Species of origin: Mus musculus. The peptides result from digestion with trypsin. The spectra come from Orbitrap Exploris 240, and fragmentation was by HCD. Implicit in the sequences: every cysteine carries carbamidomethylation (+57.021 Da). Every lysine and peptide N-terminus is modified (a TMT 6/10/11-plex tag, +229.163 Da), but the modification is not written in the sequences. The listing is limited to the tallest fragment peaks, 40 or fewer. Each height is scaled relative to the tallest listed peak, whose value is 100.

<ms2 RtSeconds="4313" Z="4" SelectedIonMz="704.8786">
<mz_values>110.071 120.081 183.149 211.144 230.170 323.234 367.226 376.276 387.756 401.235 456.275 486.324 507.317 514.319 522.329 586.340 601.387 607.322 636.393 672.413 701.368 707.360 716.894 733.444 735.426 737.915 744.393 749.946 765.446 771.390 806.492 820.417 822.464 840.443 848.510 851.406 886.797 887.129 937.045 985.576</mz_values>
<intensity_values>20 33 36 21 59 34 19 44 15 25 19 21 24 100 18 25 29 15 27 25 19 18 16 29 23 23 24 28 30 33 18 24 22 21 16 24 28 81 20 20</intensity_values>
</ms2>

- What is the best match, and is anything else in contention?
  NIEDRVQEEAQCLVEELRK [99%]

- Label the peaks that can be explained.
  cleaved tag 230.170
y(3)++ 323.234
y(1) 376.276
y(4)++ 387.756
b(3) 586.340
b(8)++ 607.322
b(4) 701.368
b(10)++ 707.360
y(10)++ 737.915
y(16)+++ 744.393
b(11)++ 771.390
b(5)-NH3 840.443
b(12)++ 851.406
Looks chimeric with: GNLPPGPTPLPIIGNYHLIDMK (4+), giving b(2) 401.235, y(2) 507.317, b(3) 514.319, y(4) 735.426, b(6) 765.446, y(5) 848.510, y(6) 985.576